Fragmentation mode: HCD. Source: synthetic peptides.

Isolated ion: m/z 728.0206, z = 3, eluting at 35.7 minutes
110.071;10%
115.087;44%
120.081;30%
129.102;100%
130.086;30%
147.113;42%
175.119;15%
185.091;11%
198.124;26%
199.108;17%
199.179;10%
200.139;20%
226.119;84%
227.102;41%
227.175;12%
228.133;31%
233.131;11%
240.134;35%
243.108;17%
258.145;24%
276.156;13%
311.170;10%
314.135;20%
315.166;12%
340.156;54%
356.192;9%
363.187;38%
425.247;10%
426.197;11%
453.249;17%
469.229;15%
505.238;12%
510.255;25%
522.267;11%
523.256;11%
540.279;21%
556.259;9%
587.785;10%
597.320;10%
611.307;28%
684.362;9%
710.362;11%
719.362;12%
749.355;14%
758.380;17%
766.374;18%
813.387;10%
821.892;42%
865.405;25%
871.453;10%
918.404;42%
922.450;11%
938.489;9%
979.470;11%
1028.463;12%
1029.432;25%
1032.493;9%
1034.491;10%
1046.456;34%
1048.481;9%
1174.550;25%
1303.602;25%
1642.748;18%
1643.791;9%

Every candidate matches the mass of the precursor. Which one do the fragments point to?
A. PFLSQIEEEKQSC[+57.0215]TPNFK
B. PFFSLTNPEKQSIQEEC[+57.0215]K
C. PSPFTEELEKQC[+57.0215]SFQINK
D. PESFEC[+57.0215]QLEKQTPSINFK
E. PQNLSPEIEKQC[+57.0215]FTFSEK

E
Ion matches (b and y): 1 for A, 1 for B, 2 for C, 3 for D and 19 for E.

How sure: 0.99
Labelled peaks: 147.113 y1, 276.156 y2, 363.187 y3, 510.255 y4, 611.307 y5, 758.380 y6, 918.404 y7, 1046.456 y8, 1174.550 y9, 587.785 y9++, 1303.602 y10, 1642.748 y13, 821.892 y13++, 865.405 y14++, 226.119 b2, 340.156 b3, 453.249 b4, 540.279 b5, 766.374 b7, 129.102 y1-H2O, 130.086 y1-NH3, 258.145 y2-H2O, 1028.463 y8-H2O, 1029.432 y8-NH3, 813.387 y13-NH3++, 1034.491 y17-NH3++, 522.267 b5-H2O, 523.256 b5-NH3, 749.355 b7-NH3, 198.124 a2, 425.247 a4, 185.091 internal-SP, 199.108 internal-PE-CO, 200.139 internal-NL-CO, 227.102 internal-PE, 228.133 internal-NL, 243.108 internal-QN, 314.135 internal-SPE, 315.166 internal-NLS, 356.192 internal-QNL, 469.229 internal-PEIE, 597.320 internal-PEIEK, 120.081 Imm-F